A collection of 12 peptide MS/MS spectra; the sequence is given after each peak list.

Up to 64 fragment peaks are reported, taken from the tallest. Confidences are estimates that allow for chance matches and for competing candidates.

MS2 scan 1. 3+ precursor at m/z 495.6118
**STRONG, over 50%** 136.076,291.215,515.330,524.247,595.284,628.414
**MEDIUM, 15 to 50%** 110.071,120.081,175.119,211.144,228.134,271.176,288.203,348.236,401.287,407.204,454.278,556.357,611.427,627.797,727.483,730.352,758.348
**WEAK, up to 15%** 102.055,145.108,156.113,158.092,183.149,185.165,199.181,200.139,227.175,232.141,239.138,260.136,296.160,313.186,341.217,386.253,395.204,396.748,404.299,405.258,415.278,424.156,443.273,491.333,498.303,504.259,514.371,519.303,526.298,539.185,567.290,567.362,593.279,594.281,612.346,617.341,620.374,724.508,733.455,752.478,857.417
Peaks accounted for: 175.119 [y1+ +R]; 288.203 [y2+ +I]; 401.287 [y3+ +I]; 515.330 [y4+ +N]; 628.414 [y5+ +L]; 727.483 [y6+ +V]; 232.141 [b1+ +[iTRAQ4plex]-S]; 395.204 [b2+ +Y]; 524.247 [b3+ +E]; 595.284 [b4+ +A]; 758.348 [b5+ +Y]; 857.417 [b6+ +V]; 158.092 [y1-NH3+]; 271.176 [y2-NH3+]; 498.303 [y4-NH3+]; 567.290 [a4+]; 730.352 [a5+]; 199.181 [int(II-CO)]; 200.139 [int(LN-CO)]; 227.175 [int(II)]; 228.134 [int(LN)]; 341.217 [int(LNI)]; 102.055 [imm(E)]; 136.076 [imm(Y)]; 145.108 [intact tag]
Suggested sequence: [iTRAQ4plex]-SYEAYVLNIIR, confident, 99%
Monoisotopic mass: 1483.8157 Da
Intensity explained: 58%
Bond coverage: 10 of 10
Protein's organism: Mus musculus

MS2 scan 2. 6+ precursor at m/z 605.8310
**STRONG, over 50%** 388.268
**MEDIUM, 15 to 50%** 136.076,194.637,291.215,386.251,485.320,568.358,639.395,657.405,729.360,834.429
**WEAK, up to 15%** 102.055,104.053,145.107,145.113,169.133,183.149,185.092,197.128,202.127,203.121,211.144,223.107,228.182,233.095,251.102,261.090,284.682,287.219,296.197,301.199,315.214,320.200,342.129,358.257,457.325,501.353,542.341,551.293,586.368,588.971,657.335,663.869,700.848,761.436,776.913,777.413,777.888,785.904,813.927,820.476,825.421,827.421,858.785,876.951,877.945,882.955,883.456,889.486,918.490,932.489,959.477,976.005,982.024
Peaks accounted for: 291.215 [y1+ +K[iTRAQ4plex]]; 388.268 [y2+ +P]; 194.637 [y2++]; 501.353 [y3+ +I]; 761.436 [y5+ +ME]; 315.214 [b2+ +[iTRAQ4plex]-GI]; 386.251 [b3+ +A]; 485.320 [b4+ +V]; 586.368 [b5+ +T]; 657.405 [b6+ +A]; 820.476 [b7+ +Y]; 858.785 [b22+++]; 568.358 [b5-H2O+]; 639.395 [b6-H2O+]; 889.486 [b8-H2O+]; 287.219 [a2+]; 358.257 [a3+]; 457.325 [a4+]; 169.133 [int(PV-CO)]; 183.149 [int(PL-CO)]; 185.092 [int(SP)]; 197.128 [int(PV)]; 211.144 [int(PL)]; 223.107 [int(YS-CO)]; 233.095 [int(ME-CO)]; 251.102 [int(YS)]; 261.090 [int(ME)]; 296.197 [int(PVV)]; 342.129 [int(PED)]; 102.055 [imm(E)]; 104.053 [imm(M)]; 136.076 [imm(Y)]
Suggested sequence: [iTRAQ4plex]-GIAVTAYSPLGSPDRPYAK[iTRAQ4plex]PEDPVVMEIPK[iTRAQ4plex], probable, 90%
Monoisotopic mass: 3628.9540 Da
Intensity explained: 69%
Bond coverage: 11 of 29
Protein's organism: Mus musculus

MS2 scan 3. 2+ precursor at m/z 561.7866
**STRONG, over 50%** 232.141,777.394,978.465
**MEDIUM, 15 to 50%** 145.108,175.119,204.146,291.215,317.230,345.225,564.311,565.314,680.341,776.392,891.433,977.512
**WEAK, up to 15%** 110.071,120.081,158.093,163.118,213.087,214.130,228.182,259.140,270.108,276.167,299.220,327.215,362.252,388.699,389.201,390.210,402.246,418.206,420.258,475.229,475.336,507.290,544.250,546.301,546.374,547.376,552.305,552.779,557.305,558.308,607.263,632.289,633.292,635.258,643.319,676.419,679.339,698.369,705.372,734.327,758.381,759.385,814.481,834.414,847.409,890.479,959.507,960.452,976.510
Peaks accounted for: 175.119 [y1+ +R]; 276.167 [y2+ +T]; 705.372 [y6+]; 834.414 [y7+ +E]; 891.433 [y8+ +G]; 232.141 [b1+ +[iTRAQ4plex]-S]; 418.206 [b3+ +GE]; 475.229 [b4+ +G]; 635.258 [b5+ +C[Carbamidomethyl]]; 734.327 [b6+ +V]; 847.409 [b7+ +I]; 158.093 [y1-NH3+]; 259.140 [y2-NH3+]; 204.146 [a1+]; 390.210 [a3+]; 607.263 [a5+]; 552.779 [precursor-H2O++]; 145.108 [intact tag]
Suggested sequence: [iTRAQ4plex]-SGEGC[Carbamidomethyl]VITR, confident, 99%
Monoisotopic mass: 1121.5621 Da
Intensity explained: 30%
Bond coverage: 8 of 8
Protein's organism: Mus musculus

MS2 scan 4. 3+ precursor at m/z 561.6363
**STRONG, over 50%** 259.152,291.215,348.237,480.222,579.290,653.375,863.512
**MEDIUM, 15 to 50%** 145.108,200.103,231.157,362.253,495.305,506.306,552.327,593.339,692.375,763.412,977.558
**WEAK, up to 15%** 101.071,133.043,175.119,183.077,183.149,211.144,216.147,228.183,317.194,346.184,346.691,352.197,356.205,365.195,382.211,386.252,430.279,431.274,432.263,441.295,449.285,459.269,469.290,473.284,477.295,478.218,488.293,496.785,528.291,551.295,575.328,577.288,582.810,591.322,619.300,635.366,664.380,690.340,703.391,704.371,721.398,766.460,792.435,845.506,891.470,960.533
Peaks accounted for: 291.215 [y1+ +K[iTRAQ4plex]]; 348.237 [y2+ +G]; 449.285 [y3+ +T]; 506.306 [y4+ +G]; 593.339 [y5+ +S]; 721.398 [y6+ +Q]; 792.435 [y7+ +A]; 365.195 [b2+ +[iTRAQ4plex]-GY]; 480.222 [b3+ +D]; 579.290 [b4+ +V]; 692.375 [b5+ +I]; 763.412 [b6+ +A]; 891.470 [b7+ +Q]; 431.274 [y3-H2O+]; 432.263 [y3-NH3+]; 488.293 [y4-H2O+]; 575.328 [y5-H2O+]; 703.391 [y6-H2O+]; 704.371 [y6-NH3+]; 352.197 [y6-H2O++]; 551.295 [a4+]; 664.380 [a5+]; 200.103 [int(AQ)]; 101.071 [imm(Q)]; 145.108 [intact tag]
Suggested sequence: [iTRAQ4plex]-GYDVIAQAQSGTGK[iTRAQ4plex], confident, 99%
Monoisotopic mass: 1681.8879 Da
Intensity explained: 52%
Bond coverage: 12 of 13

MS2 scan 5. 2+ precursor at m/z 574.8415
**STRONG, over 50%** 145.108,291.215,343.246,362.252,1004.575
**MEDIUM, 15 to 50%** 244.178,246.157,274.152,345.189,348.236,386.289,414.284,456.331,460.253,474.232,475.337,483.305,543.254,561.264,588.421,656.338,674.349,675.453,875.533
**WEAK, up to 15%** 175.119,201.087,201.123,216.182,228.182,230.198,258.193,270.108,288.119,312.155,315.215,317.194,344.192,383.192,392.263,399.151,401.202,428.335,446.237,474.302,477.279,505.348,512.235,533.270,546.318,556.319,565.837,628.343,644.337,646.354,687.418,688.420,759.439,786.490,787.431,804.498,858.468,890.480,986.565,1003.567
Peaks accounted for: 291.215 [y1+ +K[iTRAQ4plex]]; 362.252 [y2+ +A]; 475.337 [y3+ +I]; 588.421 [y4+ +L]; 675.453 [y5+ +S]; 804.498 [y6+ +E]; 875.533 [y7+ +A]; 274.152 [b1+ +[iTRAQ4plex]-E]; 345.189 [b2+ +A]; 474.232 [b3+ +E]; 561.264 [b4+ +S]; 674.349 [b5+ +L]; 787.431 [b6+ +I]; 858.468 [b7+ +A]; 786.490 [y6-H2O+]; 543.254 [b4-H2O+]; 656.338 [b5-H2O+]; 246.157 [a1+]; 317.194 [a2+]; 446.237 [a3+]; 533.270 [a4+]; 646.354 [a5+]; 759.439 [a6+]; 565.837 [precursor-H2O++]; 201.087 [int(AE)]; 201.123 [int(SL)]; 270.108 [int(AES-H2O)]; 288.119 [int(AES)]; 401.202 [int(AESL)]; 145.108 [intact tag]
Suggested sequence: [iTRAQ4plex]-EAESLIAK[iTRAQ4plex], confident, 99%
Monoisotopic mass: 1147.6692 Da
Intensity explained: 62%
Bond coverage: 7 of 7
Protein's organism: Mus musculus

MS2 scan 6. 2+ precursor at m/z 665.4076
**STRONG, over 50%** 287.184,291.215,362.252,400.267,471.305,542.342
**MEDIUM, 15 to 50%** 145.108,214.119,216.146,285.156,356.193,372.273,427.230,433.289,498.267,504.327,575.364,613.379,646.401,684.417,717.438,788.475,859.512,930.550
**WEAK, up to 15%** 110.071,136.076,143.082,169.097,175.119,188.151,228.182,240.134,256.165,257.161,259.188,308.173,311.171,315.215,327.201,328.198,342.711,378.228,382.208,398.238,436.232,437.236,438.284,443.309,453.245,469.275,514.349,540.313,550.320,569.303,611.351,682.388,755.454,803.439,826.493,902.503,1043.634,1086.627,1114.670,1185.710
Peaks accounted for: 291.215 [y1+ +K[iTRAQ4plex]]; 362.252 [y2+ +A]; 433.289 [y3+ +A]; 504.327 [y4+ +A]; 575.364 [y5+ +A]; 646.401 [y6+ +A]; 717.438 [y7+ +A]; 788.475 [y8+ +A]; 859.512 [y9+ +A]; 930.550 [y10+ +A]; 1043.634 [y11+ +I]; 1114.670 [y12+ +A]; 216.146 [b1+ +[iTRAQ4plex]-A]; 287.184 [b2+ +A]; 400.267 [b3+ +I]; 471.305 [b4+ +A]; 542.342 [b5+ +A]; 613.379 [b6+ +A]; 684.417 [b7+ +A]; 755.454 [b8+ +A]; 826.493 [b9+ +A]; 188.151 [a1+]; 259.188 [a2+]; 372.273 [a3+]; 443.309 [a4+]; 514.349 [a5+]; 143.082 [int(AA)]; 214.119 [int(AAA)]; 256.165 [int(AIA)]; 285.156 [int(AAAA)]; 327.201 [int(AIAA)]; 145.108 [intact tag]
Suggested sequence: [iTRAQ4plex]-AAIAAAAAAAAAK[iTRAQ4plex], confident, 99%
Monoisotopic mass: 1328.8020 Da
Intensity explained: 80%
Bond coverage: 12 of 12
Protein's organism: Mus musculus

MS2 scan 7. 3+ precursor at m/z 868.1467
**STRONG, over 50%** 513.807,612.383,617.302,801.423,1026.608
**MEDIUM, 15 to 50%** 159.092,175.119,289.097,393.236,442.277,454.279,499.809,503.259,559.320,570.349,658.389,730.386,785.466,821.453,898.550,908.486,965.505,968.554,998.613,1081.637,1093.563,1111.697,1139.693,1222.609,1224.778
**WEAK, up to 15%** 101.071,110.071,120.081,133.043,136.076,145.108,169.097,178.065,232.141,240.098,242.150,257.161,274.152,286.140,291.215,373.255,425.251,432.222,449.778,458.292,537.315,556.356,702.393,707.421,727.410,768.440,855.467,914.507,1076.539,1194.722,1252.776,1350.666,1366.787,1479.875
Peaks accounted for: 175.119 [y1+ +R]; 373.255 [y3+ +VV]; 559.320 [y5+ +GE]; 658.389 [y6+ +V]; 821.453 [y7+ +Y]; 908.486 [y8+ +S]; 965.505 [y9+ +G]; 1093.563 [y10+ +Q]; 1222.609 [y11+ +E]; 1350.666 [y12+ +Q]; 785.466 [b5+]; 393.236 [b5++]; 898.550 [b6+ +L]; 449.778 [b6++]; 1026.608 [b7+ +Q]; 513.807 [b7++]; 1139.693 [b8+ +L]; 570.349 [b8++]; 1252.776 [b9+ +L]; 257.161 [y2-NH3+]; 1076.539 [y10-NH3+]; 768.440 [b5-NH3+]; 998.613 [a7+]; 1111.697 [a8+]; 1224.778 [a9+]; 242.150 [int(LQ)]; 286.140 [int(VGE)]; 101.071 [imm(Q)]; 136.076 [imm(Y)]; 145.108 [intact tag]
Suggested sequence: [iTRAQ4plex]-LLREELQLLQEQGSYVGEVVR, confident, 99%
Monoisotopic mass: 2601.4248 Da
Intensity explained: 51%
Bond coverage: 14 of 20
Protein's organism: Mus musculus

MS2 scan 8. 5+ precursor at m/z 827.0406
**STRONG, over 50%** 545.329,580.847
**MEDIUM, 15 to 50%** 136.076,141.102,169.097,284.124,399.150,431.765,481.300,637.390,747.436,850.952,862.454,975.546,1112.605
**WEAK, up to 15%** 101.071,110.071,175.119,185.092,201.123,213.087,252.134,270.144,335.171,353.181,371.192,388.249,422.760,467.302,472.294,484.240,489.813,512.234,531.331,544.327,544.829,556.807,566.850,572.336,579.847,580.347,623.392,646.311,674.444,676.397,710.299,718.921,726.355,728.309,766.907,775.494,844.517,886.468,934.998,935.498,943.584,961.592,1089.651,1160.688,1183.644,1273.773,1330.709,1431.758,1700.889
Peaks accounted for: 175.119 [y1+ +R]; 676.397 [y6+]; 747.436 [y7+ +A]; 975.546 [y9+ +LD]; 1112.605 [y10+ +H]; 556.807 [y10++]; 1183.644 [y11+ +A]; 1330.709 [y12+ +F]; 1431.758 [y13+ +T]; 766.907 [y14++ +T]; 1700.889 [y16+ +PA]; 850.952 [y16++]; 886.468 [y17++ +A]; 934.998 [y18++ +P]; 674.444 [b4+]; 775.494 [b5+ +T]; 388.249 [b5++]; 431.765 [b6++ +S]; 961.592 [b7+ +V]; 481.300 [b7++]; 1089.651 [b8+ +Q]; 545.329 [b8++]; 1160.688 [b9+ +A]; 580.847 [b9++]; 1273.773 [b10+ +I]; 637.390 [b10++]; 718.921 [b11++ +Y]; 844.517 [b6-H2O+]; 422.760 [b6-H2O++]; 943.584 [b7-H2O+]; 472.294 [b7-H2O++]; 572.336 [b9-NH3++]; 141.102 [int(PA-CO)]; 169.097 [int(PA)]; 185.092 [int(DP-CO)]; 201.123 [int(SI)]; 213.087 [int(DP)]; 252.134 [int(PAT-H2O)]; 270.144 [int(PAT)]; 284.124 [int(PAD)]; 371.192 [int(PATT)]; 399.150 [int(PADD)]; 512.234 [int(PADDL)]; 101.071 [imm(Q)]; 110.071 [imm(H)]; 136.076 [imm(Y)]; 935.498 [y18++ M+1]
Suggested sequence: [iTRAQ4plex]-K[iTRAQ4plex]GSITSVQAIYVPADDLTDPAPATTFAHLDATTVLSR, confident, 99%
Monoisotopic mass: 4130.1779 Da
Intensity explained: 85%
Bond coverage: 20 of 36
Protein's organism: Mus musculus

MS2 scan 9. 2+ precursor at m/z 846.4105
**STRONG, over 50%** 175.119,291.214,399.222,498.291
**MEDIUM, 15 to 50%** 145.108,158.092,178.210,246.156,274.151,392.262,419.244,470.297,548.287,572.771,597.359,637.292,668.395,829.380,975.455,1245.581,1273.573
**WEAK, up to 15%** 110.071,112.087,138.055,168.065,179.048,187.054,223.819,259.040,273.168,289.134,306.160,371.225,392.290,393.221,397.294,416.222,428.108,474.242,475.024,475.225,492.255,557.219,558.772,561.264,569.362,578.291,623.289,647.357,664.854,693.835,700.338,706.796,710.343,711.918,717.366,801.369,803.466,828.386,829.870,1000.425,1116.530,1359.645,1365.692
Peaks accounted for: 175.119 [y1+ +R]; 306.160 [y2+ +M]; 419.244 [y3+ +I]; 548.287 [y4+ +E]; 975.455 [y8+]; 274.151 [b1+ +[iTRAQ4plex]-E]; 561.264 [b4+ +TGE]; 717.366 [b5+ +R]; 572.771 [b9++]; 1273.573 [b10+ +E]; 637.292 [b10++]; 693.835 [b11++ +I]; 158.092 [y1-NH3+]; 289.134 [y2-NH3+]; 700.338 [b5-NH3+]; 246.156 [a1+]; 1245.581 [a10+]; 557.219 [int(PSNEE)]; 112.087 [imm(R-NH3)]; 145.108 [intact tag]
Suggested sequence: [iTRAQ4plex]-ETGERPSNEEIMR, confident, 99%
Monoisotopic mass: 1690.8066 Da
Intensity explained: 38%
Bond coverage: 7 of 12
Protein's organism: Mus musculus

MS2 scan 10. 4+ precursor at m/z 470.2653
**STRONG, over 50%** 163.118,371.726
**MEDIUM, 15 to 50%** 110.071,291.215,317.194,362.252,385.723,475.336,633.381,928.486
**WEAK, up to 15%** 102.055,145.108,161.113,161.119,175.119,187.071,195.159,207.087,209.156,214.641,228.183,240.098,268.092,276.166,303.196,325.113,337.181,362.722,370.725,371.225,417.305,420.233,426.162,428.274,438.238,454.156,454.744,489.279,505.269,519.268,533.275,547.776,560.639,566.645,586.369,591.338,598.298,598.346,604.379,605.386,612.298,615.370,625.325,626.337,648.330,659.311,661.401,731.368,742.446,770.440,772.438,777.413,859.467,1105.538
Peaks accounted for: 291.215 [y1+ +K[iTRAQ4plex]]; 362.252 [y2+ +A]; 475.336 [y3+ +L]; 731.368 [y11++]; 417.305 [b1+ +[iTRAQ4plex]-K[iTRAQ4plex]]; 209.156 [b1++]; 633.381 [b3+ +SE]; 317.194 [b3++]; 615.370 [b3-H2O+]; 605.386 [a3+]; 102.055 [imm(E)]; 145.108 [intact tag]
Suggested sequence: [iTRAQ4plex]-K[iTRAQ4plex]SEIEYYAMLAK[iTRAQ4plex], probable, 90%
Monoisotopic mass: 1877.0334 Da
Intensity explained: 28%
Bond coverage: 5 of 11
Protein's organism: Mus musculus

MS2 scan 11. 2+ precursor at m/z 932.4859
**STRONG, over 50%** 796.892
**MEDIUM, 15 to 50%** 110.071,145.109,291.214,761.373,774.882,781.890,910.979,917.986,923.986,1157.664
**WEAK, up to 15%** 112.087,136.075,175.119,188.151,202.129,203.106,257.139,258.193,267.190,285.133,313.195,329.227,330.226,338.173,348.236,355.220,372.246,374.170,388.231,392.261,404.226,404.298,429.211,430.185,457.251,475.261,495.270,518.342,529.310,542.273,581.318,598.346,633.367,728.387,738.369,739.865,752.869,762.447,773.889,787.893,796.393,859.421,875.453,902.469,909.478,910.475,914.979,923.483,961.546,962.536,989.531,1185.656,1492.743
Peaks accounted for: 175.119 [y1+ +R]; 542.273 [y4+ +FYG]; 875.453 [y7+ +PVH]; 1492.743 [y12+]; 372.246 [b2+ +[iTRAQ4plex]-AR]; 598.346 [b4+ +PE]; 989.531 [b7+ +FML]; 495.270 [b7++]; 1185.656 [b9+ +PV]; 761.373 [y6-NH3+]; 355.220 [b2-NH3+]; 581.318 [b4-NH3+]; 728.387 [b5-NH3+]; 859.421 [b6-NH3+]; 188.151 [a1+]; 961.546 [a7+]; 1157.664 [a9+]; 923.483 [precursor-H2O++]; 923.986 [precursor-NH3++]; 374.170 [int(PEF)]; 110.071 [imm(H)]; 112.087 [imm(R-NH3)]; 136.075 [imm(Y)]; 145.109 [intact tag]
Suggested sequence: [iTRAQ4plex]-ARPEFMLPVHFYGR, probable, 90%
Monoisotopic mass: 1862.9736 Da
Intensity explained: 42%
Bond coverage: 6 of 13
Protein's organism: Mus musculus

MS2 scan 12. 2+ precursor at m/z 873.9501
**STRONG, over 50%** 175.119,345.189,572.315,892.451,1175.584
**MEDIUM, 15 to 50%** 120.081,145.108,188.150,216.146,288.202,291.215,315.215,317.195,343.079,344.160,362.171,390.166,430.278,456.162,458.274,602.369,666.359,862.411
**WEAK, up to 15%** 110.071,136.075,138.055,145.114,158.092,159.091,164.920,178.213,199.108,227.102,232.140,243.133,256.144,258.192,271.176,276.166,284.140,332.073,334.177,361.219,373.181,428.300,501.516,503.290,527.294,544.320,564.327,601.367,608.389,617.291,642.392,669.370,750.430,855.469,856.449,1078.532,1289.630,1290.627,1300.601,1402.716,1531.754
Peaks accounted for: 175.119 [y1+ +R]; 276.166 [y2+ +T]; 503.290 [y4+ +IN]; 666.359 [y5+ +Y]; 892.451 [y7+ +PE]; 1078.532 [y8+ +W]; 1175.584 [y9+ +P]; 1289.630 [y10+ +N]; 1402.716 [y11+ +L]; 1531.754 [y12+ +E]; 216.146 [b1+ +[iTRAQ4plex]-A]; 345.189 [b2+ +E]; 458.274 [b3+ +L]; 572.315 [b4+ +N]; 669.370 [b5+ +P]; 158.092 [y1-NH3+]; 373.181 [y3-NH3+]; 188.150 [a1+]; 317.195 [a2+]; 430.278 [a3+]; 544.320 [a4+]; 199.108 [int(PE-CO)]; 227.102 [int(PE)]; 243.133 [int(EL)]; 256.144 [int(PW-CO)]; 284.140 [int(PW)]; 390.166 [int(PEY)]; 617.291 [int(PEYIN)]; 136.075 [imm(Y)]; 159.091 [imm(W)]; 145.108 [intact tag]; 1290.627 [y10+ M+1]
Suggested sequence: [iTRAQ4plex]-AELNPWPEYINTR, confident, 99%
Monoisotopic mass: 1745.8859 Da
Intensity explained: 66%
Bond coverage: 10 of 12
Protein's organism: Mus musculus

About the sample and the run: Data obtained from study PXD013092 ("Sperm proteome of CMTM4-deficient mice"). Taxonomy: Mus musculus. Sample conditions: material: sperm; itraq mix: Cmtm4 knockout and wild type. Cleaved with trypsin. The experiment used Q Exactive as its mass spectrometer.